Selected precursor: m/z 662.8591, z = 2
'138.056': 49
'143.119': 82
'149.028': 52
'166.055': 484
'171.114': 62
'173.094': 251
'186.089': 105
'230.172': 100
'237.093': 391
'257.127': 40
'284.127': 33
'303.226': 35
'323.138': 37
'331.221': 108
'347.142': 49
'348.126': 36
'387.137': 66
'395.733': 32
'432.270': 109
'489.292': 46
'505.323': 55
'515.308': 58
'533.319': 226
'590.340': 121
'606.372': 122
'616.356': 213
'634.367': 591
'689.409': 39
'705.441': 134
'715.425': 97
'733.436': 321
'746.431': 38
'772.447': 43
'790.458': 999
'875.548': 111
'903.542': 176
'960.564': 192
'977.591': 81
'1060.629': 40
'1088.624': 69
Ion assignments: y(1) = 166.055 | y(2) = 237.093 | b(1) = 331.221 | b(2) = 432.270 | b(3) = 533.319 | b(4) = 634.367 | b(5) = 733.436 | b(6) = 790.458 | b(7) = 903.542 | b(8) = 960.564 | b(9) = 1088.624 | y(2)-CH4SO = 173.094 | y(3)-H2O = 347.142 | y(3)-NH3 = 348.126 | b(3)-H2O = 515.308 | b(4)-H2O = 616.356 | b(5)-H2O = 715.425 | b(6)-H2O = 772.447 | a(1) = 303.226 | a(3) = 505.323 | a(4) = 606.372 | a(5) = 705.441 | a(7) = 875.548 | a(9) = 1060.629 | GL-CO internal = 143.119 | GL internal = 171.114 | GQ internal = 186.089 | GQA internal = 257.127 | tag ion = 230.172
Possible identities:
* (tmt)-TTTTVGLGQAM(ox) | 0.99
Calculated monoisotopic mass: 1323.6907 Da | Precursor mass error: +9.8 ppm | Bond coverage: 10 of 10 | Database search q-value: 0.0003 | Protein: Formate--tetrahydrofolate ligase 1 (fhs1, Q251P8) | Position in protein: 72-82 | Measured neutral mass: 1323.704 Da | Cleavage: one end was not made by the enzyme

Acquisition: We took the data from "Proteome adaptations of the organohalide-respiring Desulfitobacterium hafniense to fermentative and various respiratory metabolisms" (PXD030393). Biological source: Desulfitobacterium hafniense DCB-2. Experimental condition: strain: DCB-2; material: cells; extract: OFF-Gel peptide fraction; fraction: 05. The protein sample was treated with trypsin for digestion. MS/MS on Orbitrap Fusion Lumos, fragmentation by HCD.